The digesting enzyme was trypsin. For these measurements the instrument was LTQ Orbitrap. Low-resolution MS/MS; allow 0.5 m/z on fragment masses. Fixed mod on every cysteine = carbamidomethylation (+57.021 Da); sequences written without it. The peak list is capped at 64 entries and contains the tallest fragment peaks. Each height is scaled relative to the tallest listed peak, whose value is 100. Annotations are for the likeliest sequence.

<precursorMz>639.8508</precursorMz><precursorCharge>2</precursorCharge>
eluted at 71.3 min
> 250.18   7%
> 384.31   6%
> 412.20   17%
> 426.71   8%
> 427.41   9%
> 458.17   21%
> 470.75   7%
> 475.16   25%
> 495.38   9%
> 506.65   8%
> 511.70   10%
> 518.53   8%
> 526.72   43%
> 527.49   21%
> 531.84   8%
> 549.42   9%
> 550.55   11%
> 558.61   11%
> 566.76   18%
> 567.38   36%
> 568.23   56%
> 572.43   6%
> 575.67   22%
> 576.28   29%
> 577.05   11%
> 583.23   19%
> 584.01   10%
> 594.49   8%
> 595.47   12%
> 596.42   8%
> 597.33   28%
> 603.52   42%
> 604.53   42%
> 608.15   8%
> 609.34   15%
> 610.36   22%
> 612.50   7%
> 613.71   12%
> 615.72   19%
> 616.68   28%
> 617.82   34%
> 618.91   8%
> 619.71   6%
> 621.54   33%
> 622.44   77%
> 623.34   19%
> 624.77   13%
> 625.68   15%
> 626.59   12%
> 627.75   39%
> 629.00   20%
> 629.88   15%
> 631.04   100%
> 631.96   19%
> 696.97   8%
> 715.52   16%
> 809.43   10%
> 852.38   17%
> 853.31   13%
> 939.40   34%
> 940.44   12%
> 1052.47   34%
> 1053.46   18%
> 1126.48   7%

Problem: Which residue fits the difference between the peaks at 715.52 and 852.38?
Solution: gap=136.86; residue=histidine (H); residue mass=137.06

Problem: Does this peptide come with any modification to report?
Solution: Yes. Present: a heavy SILAC label on K10.

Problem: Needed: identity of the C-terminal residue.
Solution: K, that is, lysine.

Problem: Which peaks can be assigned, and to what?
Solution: 568.23 -> y4, 715.52 -> y5 +F, 852.38 -> y6 +H, 426.71 -> y6++, 939.40 -> y7 +S, 1052.47 -> y8 +L, 526.72 -> y8++, 583.23 -> y9++ +L, 427.41 -> b4, 1126.48 -> b9, 250.18 -> y2-H2O, 631.04 -> precursor-H2O++, 940.44 -> y7 isotope, 1053.46 -> y8 isotope

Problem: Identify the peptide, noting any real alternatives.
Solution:
- ILLSHFNWDK(+6.02): 0.99